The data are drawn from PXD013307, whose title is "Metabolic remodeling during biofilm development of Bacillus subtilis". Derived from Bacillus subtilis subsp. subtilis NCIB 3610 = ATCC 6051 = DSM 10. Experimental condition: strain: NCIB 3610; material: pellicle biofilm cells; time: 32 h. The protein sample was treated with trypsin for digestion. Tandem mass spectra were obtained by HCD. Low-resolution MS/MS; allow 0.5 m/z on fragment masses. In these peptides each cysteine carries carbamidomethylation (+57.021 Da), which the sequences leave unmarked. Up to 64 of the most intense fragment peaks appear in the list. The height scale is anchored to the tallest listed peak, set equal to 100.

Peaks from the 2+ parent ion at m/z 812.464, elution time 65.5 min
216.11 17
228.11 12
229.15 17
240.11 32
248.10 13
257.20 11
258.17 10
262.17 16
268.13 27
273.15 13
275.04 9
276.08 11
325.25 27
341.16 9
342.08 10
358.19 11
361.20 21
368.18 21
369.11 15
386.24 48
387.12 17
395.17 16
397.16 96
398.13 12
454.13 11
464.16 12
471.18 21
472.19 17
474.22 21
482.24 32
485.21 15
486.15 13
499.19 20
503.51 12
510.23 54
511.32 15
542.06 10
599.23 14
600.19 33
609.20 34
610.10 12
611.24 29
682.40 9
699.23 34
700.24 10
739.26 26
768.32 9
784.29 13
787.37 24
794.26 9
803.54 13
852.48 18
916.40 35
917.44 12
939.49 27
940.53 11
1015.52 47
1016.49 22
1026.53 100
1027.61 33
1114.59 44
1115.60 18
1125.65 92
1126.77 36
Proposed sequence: IGSQIVSSLQHIVSR (prob. 99%)
Share of listed intensity explained: 43%; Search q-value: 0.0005; Protein's organism: Bacillus subtilis; Precursor neutral mass: 1622.913 Da; Peptide ends: one end was not made by the enzyme
Labelled peaks: 240.11 [b3-H2O] | 262.17 [y2] | 358.19 [a4] | 361.20 [y3] | 368.18 [b4-H2O] | 386.24 [b4] | 387.12 [b4 13C] | 471.18 [a5] | 474.22 [y4] | 482.24 [b5-NH3] | 499.19 [b5] | 611.24 [y5] | 739.26 [y6] | 803.54 [p-H2O^2+] | 852.48 [y7] | 939.49 [y8] | 940.53 [y8 13C] | 1026.53 [y9] | 1027.61 [y9 13C] | 1125.65 [y10] | 1126.77 [y10 13C]